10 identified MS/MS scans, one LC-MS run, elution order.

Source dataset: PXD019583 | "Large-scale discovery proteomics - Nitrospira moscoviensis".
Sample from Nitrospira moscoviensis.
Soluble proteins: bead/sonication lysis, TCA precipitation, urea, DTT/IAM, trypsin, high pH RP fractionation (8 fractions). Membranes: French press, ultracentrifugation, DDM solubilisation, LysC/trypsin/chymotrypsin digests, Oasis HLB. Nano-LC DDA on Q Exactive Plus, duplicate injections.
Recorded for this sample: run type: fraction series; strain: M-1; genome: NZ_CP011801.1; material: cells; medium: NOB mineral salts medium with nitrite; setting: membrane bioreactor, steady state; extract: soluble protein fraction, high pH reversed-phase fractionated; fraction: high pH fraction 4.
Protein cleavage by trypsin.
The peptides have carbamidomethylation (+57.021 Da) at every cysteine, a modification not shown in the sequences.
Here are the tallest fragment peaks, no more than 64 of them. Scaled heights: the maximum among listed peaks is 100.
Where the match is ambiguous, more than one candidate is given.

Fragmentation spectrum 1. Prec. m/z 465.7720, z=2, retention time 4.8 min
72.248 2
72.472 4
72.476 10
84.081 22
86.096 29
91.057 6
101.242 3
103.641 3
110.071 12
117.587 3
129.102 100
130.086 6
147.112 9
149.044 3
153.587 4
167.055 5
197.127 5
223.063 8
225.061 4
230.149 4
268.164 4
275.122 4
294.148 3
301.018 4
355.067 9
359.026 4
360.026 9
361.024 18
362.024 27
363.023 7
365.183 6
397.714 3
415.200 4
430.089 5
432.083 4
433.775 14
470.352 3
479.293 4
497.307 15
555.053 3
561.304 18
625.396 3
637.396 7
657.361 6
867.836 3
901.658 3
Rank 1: AGLKPVAM(+15.99)K, 0.98
Mass error: -7.9 ppm; Cleavages seen: 4 of 8
Explained peaks: y(1) +K = 147.112 | y(2) +M(+15.99) = 294.148 | y(3) +A = 365.183 | y(5) +PV = 561.304 | b(7) = 637.396 | y(1)-18 = 129.102 | y(1)-17 = 130.086 | y(2)-64 = 230.149 | y(5)-64 = 497.307 | y(6)-64 = 625.396 | prec-64(2+) = 433.775 | imm(K-17) = 84.081 | imm(L/I) = 86.096

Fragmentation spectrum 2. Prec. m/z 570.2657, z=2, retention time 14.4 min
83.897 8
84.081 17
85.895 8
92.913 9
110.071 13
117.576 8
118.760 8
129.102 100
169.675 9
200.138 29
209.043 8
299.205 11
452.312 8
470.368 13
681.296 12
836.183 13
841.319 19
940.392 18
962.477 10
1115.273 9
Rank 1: AKVCTSCWK, 0.90
Mass error: -8.3 ppm; Cleavages seen: 3 of 8
Explained peaks: y(5) = 681.296 | y(6) +C = 841.319 | y(7) +V = 940.392 | b(2) +AK = 200.138 | b(3) +V = 299.205 | y(1)-18 = 129.102 | imm(K-17) = 84.081

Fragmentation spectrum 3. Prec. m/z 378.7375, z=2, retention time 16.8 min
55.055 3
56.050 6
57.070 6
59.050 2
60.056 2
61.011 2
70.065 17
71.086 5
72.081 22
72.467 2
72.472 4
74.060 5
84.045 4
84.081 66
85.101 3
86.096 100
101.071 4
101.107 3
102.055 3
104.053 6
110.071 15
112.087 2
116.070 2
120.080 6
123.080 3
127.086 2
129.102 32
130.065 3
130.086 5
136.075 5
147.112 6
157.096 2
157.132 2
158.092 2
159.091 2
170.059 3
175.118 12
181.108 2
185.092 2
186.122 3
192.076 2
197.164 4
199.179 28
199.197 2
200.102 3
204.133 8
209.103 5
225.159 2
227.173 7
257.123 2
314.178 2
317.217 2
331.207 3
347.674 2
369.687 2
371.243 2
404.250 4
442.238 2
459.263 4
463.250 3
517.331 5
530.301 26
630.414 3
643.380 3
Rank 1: LLAQGVR, 0.99
Mass error: -6.5 ppm; Cleavages seen: 5 of 6
Explained peaks: y(1) +R = 175.118 | y(3) +GV = 331.207 | y(4) +Q = 459.263 | y(5) +A = 530.301 | y(6) +L = 643.380 | b(2) +LL = 227.173 | y(1)-17 = 158.092 | y(3)-17 = 314.178 | y(4)-17 = 442.238 | a(2) = 199.179 | int GV-28 = 129.102 | int GV = 157.096 | int AQ = 200.102 | int AQG = 257.123 | imm(V) = 72.081 | imm(Q-17) = 84.045 | imm(L/I) = 86.096 | imm(Q) = 101.071 | imm(R-17) = 112.087

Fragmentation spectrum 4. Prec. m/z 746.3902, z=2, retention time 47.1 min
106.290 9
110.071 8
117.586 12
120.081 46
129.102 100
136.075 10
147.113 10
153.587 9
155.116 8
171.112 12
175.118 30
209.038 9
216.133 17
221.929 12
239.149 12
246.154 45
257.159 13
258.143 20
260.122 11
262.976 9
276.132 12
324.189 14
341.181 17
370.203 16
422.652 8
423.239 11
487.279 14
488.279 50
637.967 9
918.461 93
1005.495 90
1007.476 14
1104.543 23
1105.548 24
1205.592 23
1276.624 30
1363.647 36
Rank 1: KSATVSPFADLEAR, 0.90
Mass error: -4.7 ppm; Cleavages seen: 6 of 13
Explained peaks: y(1) +R = 175.118 | y(2) +A = 246.154 | y(4) +LE = 488.279 | y(8) = 918.461 | y(9) +S = 1005.495 | b(2) +KS = 216.133 | b(5) +ATV = 487.279 | b(4)-18 = 370.203 | int SAT = 260.122 | imm(F) = 120.081

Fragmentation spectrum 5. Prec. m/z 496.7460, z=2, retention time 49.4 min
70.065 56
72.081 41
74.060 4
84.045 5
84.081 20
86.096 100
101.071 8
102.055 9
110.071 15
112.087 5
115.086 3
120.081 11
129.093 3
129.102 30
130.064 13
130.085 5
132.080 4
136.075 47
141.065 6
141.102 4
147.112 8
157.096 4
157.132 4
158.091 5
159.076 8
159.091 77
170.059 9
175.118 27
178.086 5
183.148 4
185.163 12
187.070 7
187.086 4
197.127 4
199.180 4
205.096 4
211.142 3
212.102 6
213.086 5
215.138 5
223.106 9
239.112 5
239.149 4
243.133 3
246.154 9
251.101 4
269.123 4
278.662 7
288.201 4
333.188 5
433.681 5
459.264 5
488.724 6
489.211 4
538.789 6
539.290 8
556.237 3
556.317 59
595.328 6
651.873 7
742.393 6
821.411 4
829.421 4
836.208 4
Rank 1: YSWPGNIR, 0.99
Mass error: -10.2 ppm; Cleavages seen: 6 of 7
Explained peaks: y(1) +R = 175.118 | y(2) +I = 288.201 | y(4) +GN = 459.264 | y(5) +P = 556.317 | y(5)(2+) = 278.662 | y(6) +W = 742.393 | y(7) +S = 829.421 | b(2) +YS = 251.101 | y(1)-17 = 158.091 | y(5)-17 = 539.290 | a(2) = 223.106 | int PGN = 269.123 | imm(P) = 70.065 | imm(L/I) = 86.096 | imm(R-17) = 112.087 | imm(Y) = 136.075 | imm(W) = 159.091

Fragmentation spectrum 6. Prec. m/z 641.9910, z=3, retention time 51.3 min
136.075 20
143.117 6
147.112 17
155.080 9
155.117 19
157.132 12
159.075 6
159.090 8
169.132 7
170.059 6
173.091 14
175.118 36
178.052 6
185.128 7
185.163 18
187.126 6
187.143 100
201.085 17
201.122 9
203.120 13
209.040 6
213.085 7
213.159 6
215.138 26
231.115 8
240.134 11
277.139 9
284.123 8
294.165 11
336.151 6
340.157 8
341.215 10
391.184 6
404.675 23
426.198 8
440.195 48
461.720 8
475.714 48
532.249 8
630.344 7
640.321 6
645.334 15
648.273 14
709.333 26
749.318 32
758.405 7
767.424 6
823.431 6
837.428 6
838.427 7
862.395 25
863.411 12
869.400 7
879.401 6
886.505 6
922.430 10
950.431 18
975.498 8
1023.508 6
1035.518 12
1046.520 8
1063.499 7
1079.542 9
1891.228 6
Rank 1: TLAETETVEIKPGM(+15.99)GFGK, 0.90
Mass error: -7.7 ppm; Cleavages seen: 5 of 17
Explained peaks: y(1) +K = 147.112 | y(7) = 709.333 | y(8) +K = 837.428 | y(10) +EI = 1079.542 | b(2) +TL = 215.138 | y(7)-64 = 645.334 | y(9)-64 = 886.505 | a(2) = 187.143
Further peaks fit a co-eluting peptide: HRPQCEAAILTGDWDR (3+, m/z 642.30): y(1) = 175.118 | b(2) = 294.165 | y(5) = 648.273 | y(6) = 749.318 | y(7) = 862.395 | y(9) = 1046.520 | b(9) = 1063.499

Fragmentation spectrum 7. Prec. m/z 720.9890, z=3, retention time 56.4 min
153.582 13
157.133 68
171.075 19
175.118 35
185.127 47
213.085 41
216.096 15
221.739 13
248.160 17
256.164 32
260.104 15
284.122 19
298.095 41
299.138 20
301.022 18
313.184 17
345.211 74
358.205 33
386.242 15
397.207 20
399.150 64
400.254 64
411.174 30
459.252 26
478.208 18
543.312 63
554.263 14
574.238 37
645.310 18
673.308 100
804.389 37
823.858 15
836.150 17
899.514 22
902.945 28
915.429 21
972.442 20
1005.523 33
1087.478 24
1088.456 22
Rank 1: CHLYVPDADASQMDVNPTK, 0.90
Mass error: -7.6 ppm; Cleavages seen: 8 of 18
Explained peaks: y(2) +TK = 248.160 | y(3) +P = 345.211 | y(4) +N = 459.252 | y(7) +MDV = 804.389 | b(2) +CH = 298.095 | b(3) +L = 411.174 | b(4) +Y = 574.238 | b(5) +V = 673.308 | y(8)-17 = 915.429 | a(5) = 645.310 | int PDA = 284.122 | int PDAD = 399.150

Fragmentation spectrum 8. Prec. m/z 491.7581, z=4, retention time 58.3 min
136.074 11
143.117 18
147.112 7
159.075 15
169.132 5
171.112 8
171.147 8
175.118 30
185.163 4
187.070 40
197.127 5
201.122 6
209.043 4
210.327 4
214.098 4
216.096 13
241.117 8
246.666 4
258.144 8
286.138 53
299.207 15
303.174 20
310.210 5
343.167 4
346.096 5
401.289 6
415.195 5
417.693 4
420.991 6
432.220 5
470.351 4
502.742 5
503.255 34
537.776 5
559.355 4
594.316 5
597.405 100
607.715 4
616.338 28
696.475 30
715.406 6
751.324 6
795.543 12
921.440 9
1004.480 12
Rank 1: AVALHDADGATVGAVLAEQR, 0.90
Mass error: -4.6 ppm; Cleavages seen: 8 of 19
Explained peaks: y(1) +R = 175.118 | y(2) +Q = 303.174 | y(3) +E = 432.220 | y(4) +A = 503.255 | y(5) +L = 616.338 | y(6) +V = 715.406 | b(2) +AV = 171.112 | b(10) = 921.440 | y(3)-17 = 415.195 | b(11)-18 = 1004.480 | b(11)-18(2+) = 502.742 | a(2) = 143.117 | int TVG = 258.144
Further peaks fit a co-eluting peptide: DAVVPVLIR (2+, m/z 491.31): b(2) = 187.070 | b(3) = 286.138 | y(5) = 597.405 | y(6) = 696.475 | y(7) = 795.543

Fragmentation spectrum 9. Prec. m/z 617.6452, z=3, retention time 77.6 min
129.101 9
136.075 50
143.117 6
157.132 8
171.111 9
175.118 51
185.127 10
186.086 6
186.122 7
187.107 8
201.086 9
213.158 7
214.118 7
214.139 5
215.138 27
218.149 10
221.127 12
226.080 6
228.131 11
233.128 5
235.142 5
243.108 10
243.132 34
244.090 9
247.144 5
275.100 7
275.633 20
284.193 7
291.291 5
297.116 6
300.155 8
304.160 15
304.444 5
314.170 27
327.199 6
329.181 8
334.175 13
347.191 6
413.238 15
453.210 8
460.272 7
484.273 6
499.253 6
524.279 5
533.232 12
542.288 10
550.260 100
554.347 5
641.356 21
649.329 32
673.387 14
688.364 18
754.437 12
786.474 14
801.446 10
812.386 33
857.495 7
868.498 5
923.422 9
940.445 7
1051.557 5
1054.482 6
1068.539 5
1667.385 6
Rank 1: IEAVLAEANQYVPYDR, 0.99
Mass error: -3.9 ppm; Cleavages seen: 10 of 15
Explained peaks: y(1) +R = 175.118 | y(3) +YD = 453.210 | y(4) +P = 550.260 | y(4)(2+) = 275.633 | y(5) +V = 649.329 | y(6) +Y = 812.386 | y(7) +Q = 940.445 | y(8) +N = 1054.482 | b(2) +IE = 243.132 | b(3) +A = 314.170 | b(4) +V = 413.238 | y(4)-17 = 533.232 | y(7)-17 = 923.422 | a(2) = 215.138 | int AV-28 = 143.117 | int LA-28 = 157.132 | int AV = 171.111 | int LA = 185.127 | int AN = 186.086 | int EA = 201.086 | int VL = 213.158 | int NQ = 243.108 | int AVL = 284.193 | int EAV = 300.155 | imm(Y) = 136.075

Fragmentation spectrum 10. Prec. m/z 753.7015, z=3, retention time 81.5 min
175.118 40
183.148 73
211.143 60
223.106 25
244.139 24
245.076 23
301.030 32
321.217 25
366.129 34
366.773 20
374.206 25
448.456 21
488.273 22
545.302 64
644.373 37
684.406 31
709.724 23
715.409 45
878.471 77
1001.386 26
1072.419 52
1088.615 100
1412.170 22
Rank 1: M(+15.99)THEELEDAVPLYAVGALER, 0.90
Mass error: -2.8 ppm; Cleavages seen: 8 of 19
Explained peaks: y(1) +R = 175.118 | y(5) = 545.302 | y(6) +V = 644.373 | y(7) +A = 715.409 | y(8) +Y = 878.471 | y(10) +PL = 1088.615 | b(8) = 1001.386 | b(9) +A = 1072.419 | int PL-28 = 183.148 | int PL = 211.143 | int ED = 245.076 | int PLY = 374.206